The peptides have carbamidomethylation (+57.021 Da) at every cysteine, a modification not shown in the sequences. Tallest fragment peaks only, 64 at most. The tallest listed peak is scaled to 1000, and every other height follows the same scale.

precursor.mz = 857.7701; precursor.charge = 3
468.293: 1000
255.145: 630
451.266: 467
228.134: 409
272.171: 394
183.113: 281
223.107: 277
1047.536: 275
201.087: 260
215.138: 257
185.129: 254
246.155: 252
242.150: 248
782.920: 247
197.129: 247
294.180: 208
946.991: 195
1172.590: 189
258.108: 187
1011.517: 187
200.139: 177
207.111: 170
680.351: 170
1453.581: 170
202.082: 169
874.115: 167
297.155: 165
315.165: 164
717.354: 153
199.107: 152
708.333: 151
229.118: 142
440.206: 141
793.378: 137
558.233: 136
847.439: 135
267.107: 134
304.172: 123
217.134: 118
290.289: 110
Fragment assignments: y2 at 272.171; y13^2+ at 782.920; y14^2+ at 847.439; y18^2+ at 1047.536; y20^2+ at 1172.590; b2 at 228.134; b3 at 315.165; y2-NH3 at 255.145; y12-H2O^2+ at 717.354; b3-H2O at 297.155; a2 at 200.139
Possible identities:
- LNSYAELSELYGN[+0.9840]REEIFGLPR 0.65
Neutral mass: 2570.288 Da

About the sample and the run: Sample: Chlamydomonas reinhardtii. The proteins were cleaved with trypsin. Setup: Q Exactive HF, HCD.